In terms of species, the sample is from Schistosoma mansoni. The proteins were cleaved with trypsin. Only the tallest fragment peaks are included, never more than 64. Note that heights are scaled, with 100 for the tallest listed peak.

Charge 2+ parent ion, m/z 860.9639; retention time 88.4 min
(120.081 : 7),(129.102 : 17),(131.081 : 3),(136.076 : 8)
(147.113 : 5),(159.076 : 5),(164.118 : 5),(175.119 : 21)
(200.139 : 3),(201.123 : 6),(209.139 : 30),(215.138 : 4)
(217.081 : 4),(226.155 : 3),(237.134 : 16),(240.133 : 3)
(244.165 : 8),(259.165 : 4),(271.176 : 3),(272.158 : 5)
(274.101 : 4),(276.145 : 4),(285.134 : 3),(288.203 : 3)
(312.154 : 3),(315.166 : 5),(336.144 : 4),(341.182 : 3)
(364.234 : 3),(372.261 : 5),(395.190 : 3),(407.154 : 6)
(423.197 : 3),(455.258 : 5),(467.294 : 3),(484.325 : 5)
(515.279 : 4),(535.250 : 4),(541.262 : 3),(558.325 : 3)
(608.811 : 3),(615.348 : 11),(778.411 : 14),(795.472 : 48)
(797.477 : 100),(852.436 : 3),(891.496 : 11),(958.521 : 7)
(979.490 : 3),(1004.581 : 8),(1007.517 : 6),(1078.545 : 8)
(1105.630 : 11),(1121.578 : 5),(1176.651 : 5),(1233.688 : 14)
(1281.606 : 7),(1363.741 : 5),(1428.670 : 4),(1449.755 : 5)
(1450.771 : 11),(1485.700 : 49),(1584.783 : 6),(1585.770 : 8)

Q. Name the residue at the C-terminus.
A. Lysine (K).

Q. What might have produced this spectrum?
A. SAISEGATLLYGGEKPK
ID confidence: fairly high

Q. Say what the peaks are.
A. 129.102 -> y1-H2O; 131.081 -> a2; 136.076 -> Imm-Y; 147.113 -> y1; 159.076 -> b2; 226.155 -> y2-H2O; 244.165 -> y2; 272.158 -> b3; 274.101 -> SEG internal; 315.166 -> GEK internal; 341.182 -> b4-H2O; 372.261 -> y3; 407.154 -> YGGE internal; 558.325 -> y5; 615.348 -> y6; 778.411 -> y7; 852.436 -> parent-NH3++; 891.496 -> y8; 1004.581 -> y9; 1105.630 -> y10; 1176.651 -> y11; 1233.688 -> y12; 1449.755 -> y14
Probable second peptide in the scan: HVGFC(cam)YVSC(cam)QPVIR, charge 2, m/z 861.41; its peaks: 175.119 -> y1; 237.134 -> b2; 288.203 -> y2; 484.325 -> y4; 958.521 -> y8; 1121.578 -> y9; 1281.606 -> y10; 1428.670 -> y11; 1485.700 -> y12